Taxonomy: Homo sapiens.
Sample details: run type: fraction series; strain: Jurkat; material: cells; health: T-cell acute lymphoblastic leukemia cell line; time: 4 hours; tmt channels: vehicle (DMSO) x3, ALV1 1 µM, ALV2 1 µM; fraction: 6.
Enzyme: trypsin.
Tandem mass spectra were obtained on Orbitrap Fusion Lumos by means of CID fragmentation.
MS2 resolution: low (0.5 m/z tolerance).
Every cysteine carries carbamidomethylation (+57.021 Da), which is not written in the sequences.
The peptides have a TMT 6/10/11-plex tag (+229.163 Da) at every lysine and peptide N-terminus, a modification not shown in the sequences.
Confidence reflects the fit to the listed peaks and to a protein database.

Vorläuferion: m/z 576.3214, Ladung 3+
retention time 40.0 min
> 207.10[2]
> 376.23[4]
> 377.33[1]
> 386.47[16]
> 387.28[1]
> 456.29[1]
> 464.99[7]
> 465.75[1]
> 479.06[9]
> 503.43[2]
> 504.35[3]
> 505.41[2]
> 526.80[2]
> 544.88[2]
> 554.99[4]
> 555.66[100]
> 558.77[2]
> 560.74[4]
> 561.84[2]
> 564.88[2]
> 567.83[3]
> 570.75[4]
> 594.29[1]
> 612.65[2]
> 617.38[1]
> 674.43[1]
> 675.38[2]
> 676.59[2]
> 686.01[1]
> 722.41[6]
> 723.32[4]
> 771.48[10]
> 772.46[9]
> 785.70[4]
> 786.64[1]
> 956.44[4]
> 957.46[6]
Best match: GCFQPHPGLQK
Probability: 99%
Modified residues: only the fixed ones
Chemical formula: C72[13C]8H125N19[15N]2O19S
Share of listed intensity explained: 69%
Bonds covered: 6 of 10
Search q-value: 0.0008
From protein: Ski oncogene (SKI, P12755)
Protein positions: 9-19
Taxon: Homo sapiens
Observed mass: 1725.942 Da
Order taken from the database: G1-F3, P5-H6, P7-G8
Labelled peaks: b8^2 555.66, y5^2 386.47, y5 771.48, b6^2 479.06, b4 722.41, b6 956.44, y1 376.23, y8^2 567.83, y2 504.35, y1 M+1 377.33